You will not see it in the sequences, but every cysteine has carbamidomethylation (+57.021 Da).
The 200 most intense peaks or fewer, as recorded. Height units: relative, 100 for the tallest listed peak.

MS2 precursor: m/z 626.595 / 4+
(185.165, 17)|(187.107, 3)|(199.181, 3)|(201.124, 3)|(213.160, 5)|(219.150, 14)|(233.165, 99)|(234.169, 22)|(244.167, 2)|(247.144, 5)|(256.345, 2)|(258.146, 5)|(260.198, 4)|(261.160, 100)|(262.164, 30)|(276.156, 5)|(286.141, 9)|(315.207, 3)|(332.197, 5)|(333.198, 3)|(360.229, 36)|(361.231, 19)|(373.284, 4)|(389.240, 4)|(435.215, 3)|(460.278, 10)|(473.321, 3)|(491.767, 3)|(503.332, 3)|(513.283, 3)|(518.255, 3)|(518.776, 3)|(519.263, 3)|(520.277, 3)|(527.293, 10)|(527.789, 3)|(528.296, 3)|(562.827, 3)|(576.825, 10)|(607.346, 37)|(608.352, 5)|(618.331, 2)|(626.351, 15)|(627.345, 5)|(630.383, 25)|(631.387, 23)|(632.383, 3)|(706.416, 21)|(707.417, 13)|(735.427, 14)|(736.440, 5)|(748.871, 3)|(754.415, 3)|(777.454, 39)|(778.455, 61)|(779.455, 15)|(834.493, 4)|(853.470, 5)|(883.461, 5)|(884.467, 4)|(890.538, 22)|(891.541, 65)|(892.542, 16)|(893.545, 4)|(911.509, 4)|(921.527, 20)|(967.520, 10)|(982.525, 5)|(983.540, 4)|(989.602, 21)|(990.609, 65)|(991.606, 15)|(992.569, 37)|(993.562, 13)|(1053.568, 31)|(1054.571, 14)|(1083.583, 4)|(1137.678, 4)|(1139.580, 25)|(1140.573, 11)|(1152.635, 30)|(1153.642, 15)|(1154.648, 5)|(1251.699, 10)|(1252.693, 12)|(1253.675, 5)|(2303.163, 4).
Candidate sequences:
- GILERLNAGEVVIGDGGFVFALEK - probable, 90%
Mods: none
Elemental formula: C114H183N29O34
Theoretical neutral mass: 2502.3482 Da
Intensity explained: 30%
Cleavages seen: 11 of 23
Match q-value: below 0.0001
Residues whose order the peaks leave open: G1-E10, G14-D15, E23-K24
Identified fragments: y2-H2O+ 258.146, y2+ 276.156, internal GEV 286.141, internal FAL 332.197, y3+ 389.240, y4+ 460.278, b10-NH3++ 518.776, b10++ 527.293, b11++ 576.825, y5+ 607.346, y5+ iso1 608.352, y12-NH3++ 618.331, y6+ 706.416, y6+ iso1 707.417, b7-H2O+ 778.455, b7-H2O+ iso1 779.455, y7+ 853.470, y9+ 967.520, b10+ 1053.568, b10+ iso1 1054.571, y11+ 1139.580, b11+ 1152.635, b11+ iso1 1153.642, b11+ iso2 1154.648, b12+ 1251.699, b12+ iso1 1252.693
Probably mixed in: LFVLFGAEILK/2 at m/z 625.38, with y2+ 260.198, b2+ 261.160, b3+ 360.229, y3+ 373.284, y6+ 630.383, y7+ 777.454, y8+ 890.538, y9+ 989.602

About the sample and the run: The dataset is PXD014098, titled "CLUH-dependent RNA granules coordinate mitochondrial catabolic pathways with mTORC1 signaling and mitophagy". The sample analysed here came from Mus musculus. Conditions of this sample: material: primary hepatocytes; genotype: liver-specific Cluh knockout. Proteins were cut into peptides with trypsin. Run on Q Exactive, fragmented with HCD.